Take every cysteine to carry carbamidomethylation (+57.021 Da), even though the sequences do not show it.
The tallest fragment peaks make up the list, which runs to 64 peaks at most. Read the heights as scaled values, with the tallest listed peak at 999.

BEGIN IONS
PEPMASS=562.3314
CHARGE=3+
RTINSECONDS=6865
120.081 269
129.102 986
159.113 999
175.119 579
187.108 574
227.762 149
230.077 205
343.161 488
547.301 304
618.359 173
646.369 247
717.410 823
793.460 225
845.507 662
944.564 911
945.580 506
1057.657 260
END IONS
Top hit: VSVNDLIVKAVAMAVR
How sure: 99%
Mods: none; Mass error: +1.1 ppm; Intensity explained: 75%; Bonds covered: 9 of 15; Organism: Myxococcus xanthus; Measured neutral mass: 1683.972 Da; Order not fixed by the main ion series: V3-L6, A12-V15
Peak labels: {"175.119": "y1", "547.301": "y5", "646.369": "y6", "717.410": "y7", "845.507": "y8", "944.564": "y9", "1057.657": "y10", "793.460": "y15++", "187.108": "b2", "159.113": "a2", "230.077": "int ND", "343.161": "int NDL"}

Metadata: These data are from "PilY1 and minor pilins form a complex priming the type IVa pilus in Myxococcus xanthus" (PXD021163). The sample analysed here came from Myxococcus xanthus DK 1622. The sample: strain: DK1622 derivative. The proteins underwent trypsin digestion. Which instrument? Q Exactive.